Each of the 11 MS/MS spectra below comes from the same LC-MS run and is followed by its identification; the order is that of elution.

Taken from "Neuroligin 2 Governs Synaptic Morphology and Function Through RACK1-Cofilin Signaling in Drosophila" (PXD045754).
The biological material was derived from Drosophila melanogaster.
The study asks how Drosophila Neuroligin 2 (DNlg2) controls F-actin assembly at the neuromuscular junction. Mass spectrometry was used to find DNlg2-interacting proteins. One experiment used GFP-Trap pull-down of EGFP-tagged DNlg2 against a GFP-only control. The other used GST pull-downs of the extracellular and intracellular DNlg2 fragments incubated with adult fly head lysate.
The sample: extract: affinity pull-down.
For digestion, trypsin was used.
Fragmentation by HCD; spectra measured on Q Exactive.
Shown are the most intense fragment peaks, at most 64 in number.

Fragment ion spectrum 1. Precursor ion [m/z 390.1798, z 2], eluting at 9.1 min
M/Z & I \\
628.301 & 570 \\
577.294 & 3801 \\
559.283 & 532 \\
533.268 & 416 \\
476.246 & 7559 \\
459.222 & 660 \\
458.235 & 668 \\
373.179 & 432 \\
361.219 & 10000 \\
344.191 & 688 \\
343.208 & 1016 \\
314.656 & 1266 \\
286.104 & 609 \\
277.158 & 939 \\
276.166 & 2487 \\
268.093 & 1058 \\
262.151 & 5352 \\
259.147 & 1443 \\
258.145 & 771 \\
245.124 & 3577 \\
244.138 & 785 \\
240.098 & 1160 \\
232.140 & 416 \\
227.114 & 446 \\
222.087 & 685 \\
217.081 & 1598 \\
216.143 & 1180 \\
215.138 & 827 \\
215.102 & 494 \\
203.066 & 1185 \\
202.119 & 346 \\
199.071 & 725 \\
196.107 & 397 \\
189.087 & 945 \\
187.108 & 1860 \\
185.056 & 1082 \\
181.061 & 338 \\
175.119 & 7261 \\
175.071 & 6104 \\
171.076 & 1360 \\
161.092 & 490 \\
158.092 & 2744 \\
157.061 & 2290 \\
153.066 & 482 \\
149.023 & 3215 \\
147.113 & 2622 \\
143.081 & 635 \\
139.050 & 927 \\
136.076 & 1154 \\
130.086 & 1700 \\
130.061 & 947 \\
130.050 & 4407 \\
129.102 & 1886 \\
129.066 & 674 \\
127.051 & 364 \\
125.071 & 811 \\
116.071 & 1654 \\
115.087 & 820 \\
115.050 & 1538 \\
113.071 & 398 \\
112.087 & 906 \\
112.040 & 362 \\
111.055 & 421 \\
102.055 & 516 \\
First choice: DSTDVSR (confidence 99%)
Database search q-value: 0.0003; Order not shown by the fragments: D1-S2
Explained peaks: imm R-NH3 = 112.087; y1-NH3 = 158.092; int(ST-CO) = 161.092; int(ST-H2O) = 171.076; a2 = 175.071; y1 = 175.119; b2-H2O = 185.056; int(VS) = 187.108; int(ST) = 189.087; int(TD-H2O) = 199.071; b2 = 203.066; int(DV) = 215.102; int(TD) = 217.081; y2-H2O = 244.138; y2-NH3 = 245.124; y2 = 262.151; b3-H2O = 286.104; y3-H2O = 343.208; y3-NH3 = 344.191; y3 = 361.219; y4-H2O = 458.235; y4-NH3 = 459.222; y4 = 476.246; y5-H2O = 559.283; y5 = 577.294

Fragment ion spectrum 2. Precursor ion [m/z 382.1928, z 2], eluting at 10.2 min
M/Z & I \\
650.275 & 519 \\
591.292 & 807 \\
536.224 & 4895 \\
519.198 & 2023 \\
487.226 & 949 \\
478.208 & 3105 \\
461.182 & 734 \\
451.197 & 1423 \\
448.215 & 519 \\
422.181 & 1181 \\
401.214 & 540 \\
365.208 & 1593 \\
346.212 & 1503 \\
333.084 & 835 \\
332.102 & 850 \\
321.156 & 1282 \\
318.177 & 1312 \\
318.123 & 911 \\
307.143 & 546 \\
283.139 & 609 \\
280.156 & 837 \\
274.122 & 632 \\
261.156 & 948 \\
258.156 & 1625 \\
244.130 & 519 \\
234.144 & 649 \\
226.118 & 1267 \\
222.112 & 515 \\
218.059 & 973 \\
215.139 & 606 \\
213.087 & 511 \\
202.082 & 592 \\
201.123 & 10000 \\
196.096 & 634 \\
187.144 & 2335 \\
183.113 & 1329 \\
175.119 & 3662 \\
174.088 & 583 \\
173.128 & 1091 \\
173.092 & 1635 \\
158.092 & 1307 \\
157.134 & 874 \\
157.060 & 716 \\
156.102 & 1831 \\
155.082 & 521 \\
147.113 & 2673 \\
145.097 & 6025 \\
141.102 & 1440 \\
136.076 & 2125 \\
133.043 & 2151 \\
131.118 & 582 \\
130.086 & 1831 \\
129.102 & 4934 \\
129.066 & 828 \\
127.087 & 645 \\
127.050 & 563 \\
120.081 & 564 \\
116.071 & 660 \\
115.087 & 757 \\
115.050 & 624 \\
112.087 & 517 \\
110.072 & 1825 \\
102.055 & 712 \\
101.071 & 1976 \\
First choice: TAIC(+57.02)GNK (confidence 99%)
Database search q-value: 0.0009; Order not shown by the fragments: T1-A2
Explained peaks: y1-H2O = 129.102; y1-NH3 = 130.086; imm C(cam) = 133.043; a2 = 145.097; y1 = 147.113; b2-H2O = 155.082; b2 = 173.092; y2-NH3 = 244.130; y2 = 261.156; y3 = 318.177; int(C(+57.02)GN) = 332.102; y4-NH3 = 461.182; y4 = 478.208; y5 = 591.292

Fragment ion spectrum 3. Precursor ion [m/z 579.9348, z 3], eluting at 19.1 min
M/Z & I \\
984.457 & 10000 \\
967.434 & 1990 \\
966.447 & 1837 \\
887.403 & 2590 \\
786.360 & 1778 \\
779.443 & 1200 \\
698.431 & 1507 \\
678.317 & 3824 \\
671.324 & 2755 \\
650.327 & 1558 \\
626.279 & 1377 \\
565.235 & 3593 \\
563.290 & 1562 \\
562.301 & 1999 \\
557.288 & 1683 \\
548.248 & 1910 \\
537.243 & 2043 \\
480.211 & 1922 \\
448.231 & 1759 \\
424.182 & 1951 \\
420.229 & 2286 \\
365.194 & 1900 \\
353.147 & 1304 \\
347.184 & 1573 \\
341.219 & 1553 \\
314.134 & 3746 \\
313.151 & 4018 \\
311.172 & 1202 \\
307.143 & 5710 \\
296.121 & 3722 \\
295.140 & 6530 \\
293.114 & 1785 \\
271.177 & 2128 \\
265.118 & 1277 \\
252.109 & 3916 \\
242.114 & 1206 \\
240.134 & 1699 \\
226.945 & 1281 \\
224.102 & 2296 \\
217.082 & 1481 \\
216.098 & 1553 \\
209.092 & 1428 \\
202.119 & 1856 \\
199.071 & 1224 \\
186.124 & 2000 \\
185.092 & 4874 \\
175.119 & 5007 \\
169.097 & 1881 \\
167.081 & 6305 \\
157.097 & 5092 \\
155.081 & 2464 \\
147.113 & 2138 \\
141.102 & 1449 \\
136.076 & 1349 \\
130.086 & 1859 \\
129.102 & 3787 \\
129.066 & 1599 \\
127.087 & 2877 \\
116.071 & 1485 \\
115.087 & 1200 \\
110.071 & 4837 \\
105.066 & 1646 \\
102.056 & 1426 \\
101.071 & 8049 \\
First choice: AGPSEPSQPTDNHLC(+57.02)K (confidence 99%)
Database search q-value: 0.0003; Order not shown by the fragments: A1-G2, P3-S4, E5-S7
Explained peaks: a2 = 101.071; imm E = 102.056; imm H = 110.071; b2 = 129.066; y1-H2O = 129.102; y1-NH3 = 130.086; y1 = 147.113; int(GPS-H2O) = 224.102; int(GPS) = 242.114; b4-H2O = 295.140; y2 = 307.143; b4 = 313.151; int(PSE) = 314.134; int(NHL) = 365.194; y3 = 420.229; b5-H2O = 424.182; y9-NH3++ = 548.248; y4 = 557.288; int(PTDNH) = 565.235; b7 = 626.279; y5 = 671.324; int(PTDNHL) = 678.317; y6 = 786.360; y7 = 887.403; y8-H2O = 966.447; y8-NH3 = 967.434; y8 = 984.457
Apparently also in the isolation window: AAPAAAAAPAGPPK/2 at m/z 580.82, with b3 = 240.134; b4 = 311.172; y3 = 341.219; y9 = 779.443

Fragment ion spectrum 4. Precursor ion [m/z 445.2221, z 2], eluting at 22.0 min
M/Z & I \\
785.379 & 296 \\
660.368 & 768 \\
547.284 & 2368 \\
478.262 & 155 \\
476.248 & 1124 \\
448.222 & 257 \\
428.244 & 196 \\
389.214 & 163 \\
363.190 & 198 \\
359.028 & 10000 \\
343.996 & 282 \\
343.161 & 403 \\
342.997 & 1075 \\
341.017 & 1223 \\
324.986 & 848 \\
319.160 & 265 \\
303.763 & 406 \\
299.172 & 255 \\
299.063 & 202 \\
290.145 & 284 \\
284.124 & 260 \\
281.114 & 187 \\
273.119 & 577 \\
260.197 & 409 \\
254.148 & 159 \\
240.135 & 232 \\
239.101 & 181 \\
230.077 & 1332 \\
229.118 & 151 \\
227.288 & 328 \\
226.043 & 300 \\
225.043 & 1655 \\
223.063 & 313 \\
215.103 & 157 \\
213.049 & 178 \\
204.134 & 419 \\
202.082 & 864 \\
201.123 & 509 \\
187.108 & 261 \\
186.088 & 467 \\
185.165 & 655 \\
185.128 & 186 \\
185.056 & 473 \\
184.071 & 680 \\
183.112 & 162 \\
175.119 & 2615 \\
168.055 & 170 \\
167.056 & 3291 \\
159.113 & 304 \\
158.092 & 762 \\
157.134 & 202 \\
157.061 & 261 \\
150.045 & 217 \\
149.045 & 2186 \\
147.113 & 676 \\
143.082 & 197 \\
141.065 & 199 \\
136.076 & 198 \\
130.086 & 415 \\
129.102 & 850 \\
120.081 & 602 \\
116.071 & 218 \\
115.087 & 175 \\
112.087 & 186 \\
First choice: NDLASVDR (confidence 99%)
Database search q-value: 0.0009; From protein: Amino acid transporter (Eaat1, A0A6H2EJK0); Order not shown by the fragments: N1-D2
Explained peaks: imm R-NH3 = 112.087; y1-NH3 = 158.092; y1 = 175.119; a2 = 202.082; b2-NH3 = 213.049; b2 = 230.077; y2-NH3 = 273.119; y2 = 290.145; b3 = 343.161; y3 = 389.214; y4 = 476.248; y5 = 547.284; y6 = 660.368

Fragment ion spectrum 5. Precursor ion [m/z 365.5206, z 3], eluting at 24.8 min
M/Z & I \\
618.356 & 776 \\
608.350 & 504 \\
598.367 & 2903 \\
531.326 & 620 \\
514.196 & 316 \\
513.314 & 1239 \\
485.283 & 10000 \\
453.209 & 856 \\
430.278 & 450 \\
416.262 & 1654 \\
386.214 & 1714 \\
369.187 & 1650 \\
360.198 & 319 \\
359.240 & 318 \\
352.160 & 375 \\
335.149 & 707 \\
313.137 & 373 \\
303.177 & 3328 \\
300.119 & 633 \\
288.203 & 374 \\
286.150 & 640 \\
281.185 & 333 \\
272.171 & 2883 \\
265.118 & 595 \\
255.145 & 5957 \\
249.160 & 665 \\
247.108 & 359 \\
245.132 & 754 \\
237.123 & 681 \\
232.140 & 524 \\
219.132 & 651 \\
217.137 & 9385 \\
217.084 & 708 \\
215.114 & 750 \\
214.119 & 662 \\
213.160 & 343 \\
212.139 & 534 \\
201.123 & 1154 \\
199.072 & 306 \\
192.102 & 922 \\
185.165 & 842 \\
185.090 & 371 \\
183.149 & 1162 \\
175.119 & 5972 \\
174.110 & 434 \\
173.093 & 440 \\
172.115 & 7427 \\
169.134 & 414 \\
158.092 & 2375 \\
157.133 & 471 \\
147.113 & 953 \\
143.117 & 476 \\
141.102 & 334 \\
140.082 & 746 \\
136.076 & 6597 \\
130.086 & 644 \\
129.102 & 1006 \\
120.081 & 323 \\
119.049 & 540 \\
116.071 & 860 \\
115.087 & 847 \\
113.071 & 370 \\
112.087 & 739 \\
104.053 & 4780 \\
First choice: YTDTTPIAGR (confidence 99%)
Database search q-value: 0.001; Order not shown by the fragments: Y1-T2, D3-T5
Explained peaks: imm R-NH3 = 112.087; imm Y = 136.076; y1-NH3 = 158.092; y1 = 175.119; y2-NH3 = 215.114; y2 = 232.140; a2 = 237.123; b2-H2O = 247.108; b2 = 265.118; y3-NH3 = 286.150; y3 = 303.177; y4 = 416.262; y5 = 513.314

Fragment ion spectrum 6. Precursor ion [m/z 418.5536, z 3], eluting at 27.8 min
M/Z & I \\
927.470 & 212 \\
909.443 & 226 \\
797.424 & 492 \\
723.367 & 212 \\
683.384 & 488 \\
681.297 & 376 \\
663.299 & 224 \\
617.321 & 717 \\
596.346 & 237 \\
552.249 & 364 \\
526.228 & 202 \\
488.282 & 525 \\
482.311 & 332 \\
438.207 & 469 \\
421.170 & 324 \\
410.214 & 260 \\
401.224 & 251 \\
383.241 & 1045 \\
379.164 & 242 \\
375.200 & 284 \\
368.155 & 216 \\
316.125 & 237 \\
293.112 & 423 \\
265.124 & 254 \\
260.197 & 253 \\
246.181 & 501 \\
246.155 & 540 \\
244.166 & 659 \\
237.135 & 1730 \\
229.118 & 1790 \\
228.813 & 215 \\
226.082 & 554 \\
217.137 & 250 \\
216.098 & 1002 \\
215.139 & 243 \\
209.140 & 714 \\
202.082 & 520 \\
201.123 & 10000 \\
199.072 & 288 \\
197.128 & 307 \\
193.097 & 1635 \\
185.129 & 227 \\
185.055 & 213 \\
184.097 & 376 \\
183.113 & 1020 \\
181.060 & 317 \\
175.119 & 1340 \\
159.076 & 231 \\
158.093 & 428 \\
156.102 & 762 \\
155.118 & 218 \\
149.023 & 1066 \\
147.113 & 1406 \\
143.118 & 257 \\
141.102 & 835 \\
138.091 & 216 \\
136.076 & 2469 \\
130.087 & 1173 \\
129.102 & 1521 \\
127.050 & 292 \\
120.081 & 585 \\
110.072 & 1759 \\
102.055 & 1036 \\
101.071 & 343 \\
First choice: DLVENSNVHVK (confidence 99%)
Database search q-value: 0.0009; Order not shown by the fragments: D1-L2, V3-E4
Explained peaks: imm E = 102.055; imm H = 110.072; y1-H2O = 129.102; y1-NH3 = 130.087; y1 = 147.113; a2 = 201.123; int(NS) = 202.082; int(VH-CO) = 209.140; b2 = 229.118; int(VH) = 237.135; y2 = 246.181; int(NSN) = 316.125; y3 = 383.241; int(SNVH) = 438.207; y4 = 482.311; y5 = 596.346; y6 = 683.384; y7 = 797.424; y8-NH3 = 909.443

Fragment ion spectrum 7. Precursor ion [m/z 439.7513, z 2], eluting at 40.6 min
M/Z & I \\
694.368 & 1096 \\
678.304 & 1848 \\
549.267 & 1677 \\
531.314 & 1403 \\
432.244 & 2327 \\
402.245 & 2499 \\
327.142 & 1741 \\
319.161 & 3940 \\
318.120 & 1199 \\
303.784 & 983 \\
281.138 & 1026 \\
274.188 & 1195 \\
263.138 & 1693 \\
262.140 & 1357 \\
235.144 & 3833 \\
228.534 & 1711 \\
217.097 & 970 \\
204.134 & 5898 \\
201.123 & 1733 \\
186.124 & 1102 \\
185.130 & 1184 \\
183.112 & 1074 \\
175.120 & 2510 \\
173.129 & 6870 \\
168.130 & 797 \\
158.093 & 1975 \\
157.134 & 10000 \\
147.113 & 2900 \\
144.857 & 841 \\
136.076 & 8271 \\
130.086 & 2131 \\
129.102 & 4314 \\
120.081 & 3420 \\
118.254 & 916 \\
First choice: AIYVLDGK (confidence 99%)
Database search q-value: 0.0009; Order not shown by the fragments: A1-I2
Explained peaks: y1-H2O = 129.102; y1-NH3 = 130.086; imm Y = 136.076; y1 = 147.113; a2 = 157.134; b2 = 185.130; y2-H2O = 186.124; y2 = 204.134; int(YV-CO) = 235.144; int(YV) = 263.138; y3 = 319.161; y4 = 432.244; y5 = 531.314

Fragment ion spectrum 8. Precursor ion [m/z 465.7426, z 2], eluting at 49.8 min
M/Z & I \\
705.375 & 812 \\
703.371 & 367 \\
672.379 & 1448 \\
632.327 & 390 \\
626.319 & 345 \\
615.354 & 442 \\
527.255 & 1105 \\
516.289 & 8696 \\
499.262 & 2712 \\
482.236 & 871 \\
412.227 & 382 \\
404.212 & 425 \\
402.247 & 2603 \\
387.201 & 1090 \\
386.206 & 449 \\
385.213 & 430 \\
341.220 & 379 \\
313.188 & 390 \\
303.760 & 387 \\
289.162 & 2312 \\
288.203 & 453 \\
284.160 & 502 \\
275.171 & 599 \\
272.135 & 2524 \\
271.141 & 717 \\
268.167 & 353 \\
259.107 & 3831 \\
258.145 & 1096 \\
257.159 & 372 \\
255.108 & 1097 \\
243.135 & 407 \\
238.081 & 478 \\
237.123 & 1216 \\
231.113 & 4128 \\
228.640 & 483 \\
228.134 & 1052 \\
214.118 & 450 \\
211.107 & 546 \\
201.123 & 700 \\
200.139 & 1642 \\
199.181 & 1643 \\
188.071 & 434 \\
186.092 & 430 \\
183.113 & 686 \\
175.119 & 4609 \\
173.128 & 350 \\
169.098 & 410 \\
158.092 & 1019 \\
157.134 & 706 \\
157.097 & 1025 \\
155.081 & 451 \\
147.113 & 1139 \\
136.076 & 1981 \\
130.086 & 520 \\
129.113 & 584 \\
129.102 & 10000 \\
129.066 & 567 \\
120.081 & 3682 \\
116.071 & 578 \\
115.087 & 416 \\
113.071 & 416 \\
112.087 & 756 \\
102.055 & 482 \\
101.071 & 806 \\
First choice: (-17.03)-QFGVNLNR (confidence 99%)
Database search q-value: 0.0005; From protein: Small ribosomal subunit protein uS17 (RpS11, Q0E9B6); Order not shown by the fragments: Q1-F2
Explained peaks: imm Q = 101.071; imm R-NH3 = 112.087; imm F = 120.081; int(GV-CO) = 129.102; imm R = 129.113; int(GV) = 157.097; y1-NH3 = 158.092; y1 = 175.119; int(NL-CO) = 200.139; int(VN) = 214.118; int(NL) = 228.134; a2 = 231.113; b2 = 259.107; int(GVN) = 271.141; y2-NH3 = 272.135; y2 = 289.162; y3 = 402.247; y4-NH3 = 499.262; y4 = 516.289; y5 = 615.354; y6 = 672.379

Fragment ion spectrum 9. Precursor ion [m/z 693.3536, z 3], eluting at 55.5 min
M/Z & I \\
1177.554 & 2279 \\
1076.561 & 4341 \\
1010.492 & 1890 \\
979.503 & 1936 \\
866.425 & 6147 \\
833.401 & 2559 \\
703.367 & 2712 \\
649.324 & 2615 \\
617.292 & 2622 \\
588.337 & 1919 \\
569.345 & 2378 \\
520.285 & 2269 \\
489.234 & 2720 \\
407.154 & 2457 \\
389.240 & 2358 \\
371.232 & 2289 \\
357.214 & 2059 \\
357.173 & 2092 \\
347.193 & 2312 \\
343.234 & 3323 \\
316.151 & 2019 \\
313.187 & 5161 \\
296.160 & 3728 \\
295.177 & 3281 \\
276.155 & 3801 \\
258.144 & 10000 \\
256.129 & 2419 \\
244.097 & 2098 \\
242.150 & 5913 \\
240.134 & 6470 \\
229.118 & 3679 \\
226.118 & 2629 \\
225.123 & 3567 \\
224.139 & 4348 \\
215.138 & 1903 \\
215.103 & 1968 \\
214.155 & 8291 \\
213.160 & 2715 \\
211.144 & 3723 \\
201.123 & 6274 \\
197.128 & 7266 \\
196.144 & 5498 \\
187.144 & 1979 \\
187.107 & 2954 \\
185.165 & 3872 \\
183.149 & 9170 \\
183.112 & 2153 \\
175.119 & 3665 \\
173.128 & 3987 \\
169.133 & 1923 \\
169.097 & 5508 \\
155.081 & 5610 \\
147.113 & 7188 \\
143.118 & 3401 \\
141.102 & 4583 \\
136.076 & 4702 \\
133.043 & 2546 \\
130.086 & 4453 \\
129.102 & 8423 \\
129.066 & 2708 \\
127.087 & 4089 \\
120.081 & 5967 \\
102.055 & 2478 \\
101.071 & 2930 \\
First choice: LSGIVC(+57.02)TIGPASSSVEMLEK (confidence 90%)
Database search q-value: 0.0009; From protein: Pyruvate kinase (Pyk, O62619); Order not shown by the fragments: L1-S2, V5-V15, E16-M17
Explained peaks: imm E = 102.055; y1-H2O = 129.102; y1-NH3 = 130.086; imm C(cam) = 133.043; y1 = 147.113; a2 = 173.128; b2-H2O = 183.112; b2 = 201.123; int(GPA) = 226.118; b3-H2O = 240.134; int(PAS) = 256.129; b3 = 258.144; y2 = 276.155; int(SVE) = 316.151; a4 = 343.234; int(SGIV) = 357.214; b4 = 371.232; y3 = 389.240; y5 = 649.324

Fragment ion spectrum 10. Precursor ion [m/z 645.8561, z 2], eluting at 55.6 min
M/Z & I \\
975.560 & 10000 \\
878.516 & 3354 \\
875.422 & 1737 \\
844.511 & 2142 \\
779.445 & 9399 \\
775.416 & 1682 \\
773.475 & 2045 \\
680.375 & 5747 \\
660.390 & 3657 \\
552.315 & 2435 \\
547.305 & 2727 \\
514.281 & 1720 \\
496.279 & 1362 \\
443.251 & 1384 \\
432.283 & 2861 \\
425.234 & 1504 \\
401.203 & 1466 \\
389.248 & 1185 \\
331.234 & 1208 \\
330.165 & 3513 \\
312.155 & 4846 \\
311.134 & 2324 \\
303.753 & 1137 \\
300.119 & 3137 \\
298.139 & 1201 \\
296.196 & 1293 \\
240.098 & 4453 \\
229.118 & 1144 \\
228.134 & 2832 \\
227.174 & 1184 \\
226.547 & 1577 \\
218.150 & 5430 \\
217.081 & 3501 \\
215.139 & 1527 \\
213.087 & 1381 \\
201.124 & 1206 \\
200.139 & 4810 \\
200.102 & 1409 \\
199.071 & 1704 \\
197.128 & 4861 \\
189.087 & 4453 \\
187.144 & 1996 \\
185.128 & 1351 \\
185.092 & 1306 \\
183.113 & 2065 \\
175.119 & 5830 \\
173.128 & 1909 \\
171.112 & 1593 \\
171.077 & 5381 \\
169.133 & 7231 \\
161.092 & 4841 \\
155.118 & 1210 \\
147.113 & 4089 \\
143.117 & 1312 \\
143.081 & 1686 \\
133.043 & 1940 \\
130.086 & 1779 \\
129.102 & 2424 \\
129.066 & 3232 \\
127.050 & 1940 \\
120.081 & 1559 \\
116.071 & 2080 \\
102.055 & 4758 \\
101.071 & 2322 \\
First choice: LSDPVVQYTLR (confidence 99%)
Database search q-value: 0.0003; From protein: Fat-body protein 1 (Fbp1, Q04691); Order not shown by the fragments: L1-S2, T9-L10
Explained peaks: imm Q = 101.071; a2 = 173.128; y1 = 175.119; b2-H2O = 183.113; b2 = 201.124; int(PVV) = 296.196; b3-H2O = 298.139; int(SDP) = 300.119; int(DPV) = 312.155; y3 = 389.248; y4 = 552.315; y5 = 680.375; y6 = 779.445; y7 = 878.516; y8 = 975.560
Apparently also in the isolation window: TSEQALLDTIAK/2 at m/z 645.35, with y1 = 147.113; b2 = 189.087; y2 = 218.150; y3 = 331.234; y4 = 432.283; y5 = 547.305; y6 = 660.390; y7 = 773.475; y8 = 844.511

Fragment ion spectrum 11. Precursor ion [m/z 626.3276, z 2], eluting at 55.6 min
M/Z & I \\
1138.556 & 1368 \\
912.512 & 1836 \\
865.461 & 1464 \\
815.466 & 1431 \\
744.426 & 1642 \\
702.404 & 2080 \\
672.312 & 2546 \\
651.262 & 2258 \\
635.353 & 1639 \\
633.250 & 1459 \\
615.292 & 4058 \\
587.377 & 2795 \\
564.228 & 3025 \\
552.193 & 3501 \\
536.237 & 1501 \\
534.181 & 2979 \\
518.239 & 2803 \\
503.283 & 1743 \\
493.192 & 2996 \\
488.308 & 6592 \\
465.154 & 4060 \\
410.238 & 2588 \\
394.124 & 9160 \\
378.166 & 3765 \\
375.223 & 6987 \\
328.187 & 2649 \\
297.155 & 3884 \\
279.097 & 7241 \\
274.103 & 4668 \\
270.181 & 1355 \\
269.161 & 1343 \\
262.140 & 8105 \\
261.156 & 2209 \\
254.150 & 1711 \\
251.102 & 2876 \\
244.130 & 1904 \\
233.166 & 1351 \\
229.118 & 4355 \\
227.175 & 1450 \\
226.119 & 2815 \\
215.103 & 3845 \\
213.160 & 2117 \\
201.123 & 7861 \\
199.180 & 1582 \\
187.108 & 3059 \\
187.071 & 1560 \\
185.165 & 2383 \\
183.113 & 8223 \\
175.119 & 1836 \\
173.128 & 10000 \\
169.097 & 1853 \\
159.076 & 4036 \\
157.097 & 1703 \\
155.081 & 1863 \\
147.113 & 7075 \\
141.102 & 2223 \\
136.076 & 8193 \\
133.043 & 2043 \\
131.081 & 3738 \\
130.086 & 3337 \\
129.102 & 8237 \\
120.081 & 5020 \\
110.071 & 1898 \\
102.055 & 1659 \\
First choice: ISADYDVLLDK (confidence 99%)
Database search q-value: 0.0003; From protein: Thioredoxin-dependent peroxide reductase, mitochondrial (Prx3, Q9VEJ0); Order not shown by the fragments: A3-D4
Explained peaks: y1-H2O = 129.102; y1-NH3 = 130.086; imm Y = 136.076; y1 = 147.113; a2 = 173.128; b2-H2O = 183.113; b2 = 201.123; y2-H2O = 244.130; b3-H2O = 254.150; y2 = 262.140; int(SAD) = 274.103; int(DVL) = 328.187; y3 = 375.223; int(YDV) = 378.166; int(DYD) = 394.124; y4 = 488.308; int(DYDV) = 493.192; y5 = 587.377; y6 = 702.404; y7 = 865.461; y10 = 1138.556